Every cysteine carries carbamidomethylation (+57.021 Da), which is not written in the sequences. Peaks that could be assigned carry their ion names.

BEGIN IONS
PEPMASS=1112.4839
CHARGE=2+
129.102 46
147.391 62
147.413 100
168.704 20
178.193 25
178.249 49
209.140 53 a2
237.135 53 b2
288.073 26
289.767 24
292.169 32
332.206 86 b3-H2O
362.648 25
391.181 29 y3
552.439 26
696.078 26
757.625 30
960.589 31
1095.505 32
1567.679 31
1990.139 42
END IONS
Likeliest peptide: HVIQHSGCTFTGESEYKED (confidence 60%) / anything else (confidence 40%)

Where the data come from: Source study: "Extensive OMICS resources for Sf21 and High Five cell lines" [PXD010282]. The study's record names Spodoptera frugiperda and Trichoplusia ni. The sample: strain: High Five; material: cells; extract: tryptic peptides, high pH reversed-phase prefractionated; method: MaxQuant Andromeda peak list, HCD FTMS. The digesting enzyme was trypsin. These are deconvoluted peaks, so an ion of higher charge, the precursor included, can appear at its 1+ m/z.